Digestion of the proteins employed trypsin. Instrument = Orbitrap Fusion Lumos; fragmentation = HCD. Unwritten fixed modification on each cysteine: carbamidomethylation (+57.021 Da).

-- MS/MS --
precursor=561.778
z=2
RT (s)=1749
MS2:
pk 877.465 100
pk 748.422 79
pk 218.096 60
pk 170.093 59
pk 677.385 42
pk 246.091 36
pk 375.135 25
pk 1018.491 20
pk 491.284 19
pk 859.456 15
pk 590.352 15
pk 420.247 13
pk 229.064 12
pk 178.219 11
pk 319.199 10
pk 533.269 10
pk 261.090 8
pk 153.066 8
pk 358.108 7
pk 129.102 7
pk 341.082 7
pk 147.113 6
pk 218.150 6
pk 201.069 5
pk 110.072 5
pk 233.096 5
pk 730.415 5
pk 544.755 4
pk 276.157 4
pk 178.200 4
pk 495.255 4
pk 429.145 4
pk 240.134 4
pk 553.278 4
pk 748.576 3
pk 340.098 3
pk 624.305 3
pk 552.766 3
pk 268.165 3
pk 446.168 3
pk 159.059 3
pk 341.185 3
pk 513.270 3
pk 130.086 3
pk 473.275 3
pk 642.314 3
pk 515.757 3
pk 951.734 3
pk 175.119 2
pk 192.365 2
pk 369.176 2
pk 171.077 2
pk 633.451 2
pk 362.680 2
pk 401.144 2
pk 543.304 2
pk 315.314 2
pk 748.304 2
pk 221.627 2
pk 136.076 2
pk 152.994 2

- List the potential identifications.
  1) NMEASVATTAK (high)

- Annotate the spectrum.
  147.113 (y1 +K) | 218.150 (y2 +A) | 319.199 (y3 +T) | 420.247 (y4 +T) | 491.284 (y5 +A) | 590.352 (y6 +V) | 677.385 (y7 +S) | 748.422 (y8 +A) | 877.465 (y9 +E) | 246.091 (b2 +NM) | 375.135 (b3 +E) | 446.168 (b4 +A) | 129.102 (y1-H2O) | 130.086 (y1-NH3) | 473.275 (y5-H2O) | 730.415 (y8-H2O) | 859.456 (y9-H2O) | 229.064 (b2-NH3) | 358.108 (b3-NH3) | 429.145 (b4-NH3) | 218.096 (a2) | 233.096 (int ME-CO) | 261.090 (int ME)

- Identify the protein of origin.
  Apolipoprotein B-100 (APOB, F7CEU1), residues 3416 to 3426 (other genes whose proteins hold it: 1).

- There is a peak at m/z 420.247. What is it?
  The peak at m/z 420.247 is the ion y4, which here means the last 4 residues (TTAK), charge 1+.